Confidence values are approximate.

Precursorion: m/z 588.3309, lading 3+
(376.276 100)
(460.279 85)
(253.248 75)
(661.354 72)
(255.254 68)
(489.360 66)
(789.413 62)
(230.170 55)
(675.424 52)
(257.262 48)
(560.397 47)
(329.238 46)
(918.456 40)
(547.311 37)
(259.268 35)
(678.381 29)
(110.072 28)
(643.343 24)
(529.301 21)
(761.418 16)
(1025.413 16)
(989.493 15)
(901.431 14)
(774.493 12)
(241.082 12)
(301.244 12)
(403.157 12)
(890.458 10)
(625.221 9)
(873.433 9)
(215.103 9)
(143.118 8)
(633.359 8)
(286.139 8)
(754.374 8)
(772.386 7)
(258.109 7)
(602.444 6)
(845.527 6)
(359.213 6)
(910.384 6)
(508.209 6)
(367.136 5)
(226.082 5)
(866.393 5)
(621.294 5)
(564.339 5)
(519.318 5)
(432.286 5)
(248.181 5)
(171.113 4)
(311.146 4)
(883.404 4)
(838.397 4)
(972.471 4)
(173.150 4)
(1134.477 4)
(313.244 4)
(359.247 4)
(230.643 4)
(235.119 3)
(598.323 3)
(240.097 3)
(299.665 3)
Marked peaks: 376.28 y1, 460.28 b2, 661.35 b4, 489.36 y2, 789.41 b5, 230.17 whole tag, 675.42 y4, 560.40 y3, 329.24 b1, 918.46 b6, 547.31 b3, 643.34 b4-H2O, 529.30 b3-H2O, 761.42 a5, 989.49 b7, 901.43 b6-NH3, 774.49 y5, 301.24 a1, 890.46 a6, 215.10 internal VD, 143.12 internal AV-CO, 633.36 a4, 286.14 internal AVD, 772.39 b5-NH3, 258.11 internal QE, 845.53 y6, 519.32 a3, 432.29 a2, 171.11 internal AV, 972.47 b7-NH3, 359.25 y1-NH3, 240.10 internal QE-H2O
Candidates, best first:
#1 [TMT6plex]-VMSNQEAVDAIK[TMT6plex] 99%
Formula: C70[13C]8H133N17[15N]2O24S
Explained intensity: 66%
Species: Pisum sativum
Neutral mass: 1761.971 Da

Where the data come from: Taxon: Lathyrus oleraceus subsp. oleraceus. Peptides were produced with trypsin as the protease. The spectra were recorded on Q Exactive.